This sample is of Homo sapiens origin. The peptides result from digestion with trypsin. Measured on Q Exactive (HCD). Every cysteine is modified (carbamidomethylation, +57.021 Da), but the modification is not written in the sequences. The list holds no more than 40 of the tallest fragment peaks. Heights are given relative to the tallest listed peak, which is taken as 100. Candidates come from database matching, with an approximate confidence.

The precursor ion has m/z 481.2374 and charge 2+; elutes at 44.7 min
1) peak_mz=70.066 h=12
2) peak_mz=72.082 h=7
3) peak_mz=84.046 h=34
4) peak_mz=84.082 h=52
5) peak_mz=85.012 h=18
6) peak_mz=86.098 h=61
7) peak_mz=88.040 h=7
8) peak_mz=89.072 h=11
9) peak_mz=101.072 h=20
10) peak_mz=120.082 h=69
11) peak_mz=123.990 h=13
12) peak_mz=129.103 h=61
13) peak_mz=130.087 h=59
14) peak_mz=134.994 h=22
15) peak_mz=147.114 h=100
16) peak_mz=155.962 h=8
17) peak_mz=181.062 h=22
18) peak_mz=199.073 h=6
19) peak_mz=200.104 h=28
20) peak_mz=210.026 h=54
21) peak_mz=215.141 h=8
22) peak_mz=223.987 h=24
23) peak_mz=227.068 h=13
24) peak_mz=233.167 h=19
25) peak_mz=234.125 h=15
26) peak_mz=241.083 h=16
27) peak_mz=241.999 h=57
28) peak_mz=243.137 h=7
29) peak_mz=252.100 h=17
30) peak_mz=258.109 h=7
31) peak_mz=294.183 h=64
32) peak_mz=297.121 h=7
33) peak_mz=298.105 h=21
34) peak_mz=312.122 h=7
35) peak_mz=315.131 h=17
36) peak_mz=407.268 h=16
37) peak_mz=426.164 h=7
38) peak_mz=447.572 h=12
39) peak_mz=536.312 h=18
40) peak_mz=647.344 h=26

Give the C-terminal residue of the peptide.
Lysine (K).

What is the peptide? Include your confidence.
[Gln->pyro-Glu]-QDAQELFK (0.99)

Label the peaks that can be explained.
  84.046 a1
  84.082 imm K-17
  86.098 imm L/I
  88.040 imm D
  101.072 imm Q
  120.082 imm F
  129.103 y1-18
  130.087 y1-17
  147.114 y1
  199.073 a2
  200.104 int. AQ
  215.141 int. EL-28
  227.068 b2
  243.137 int. EL
  258.109 int. QE
  294.183 y2
  298.105 b3
  315.131 int. DAQ
  407.268 y3
  426.164 b4
  536.312 y4
  647.344 y5-17

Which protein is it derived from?
Crooked neck-like protein 1 (CRNKL1, Q9BZJ0), residues 446 to 453.

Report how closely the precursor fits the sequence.
Theoretical m/z = 481.2349, thus error = +5.2 ppm.

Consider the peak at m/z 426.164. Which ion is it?
The ion observed at m/z 426.164 is b4. It represents the first 4 residues (QDAQ), charge 1+.

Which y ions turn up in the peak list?
y1, y2, y3 and y4.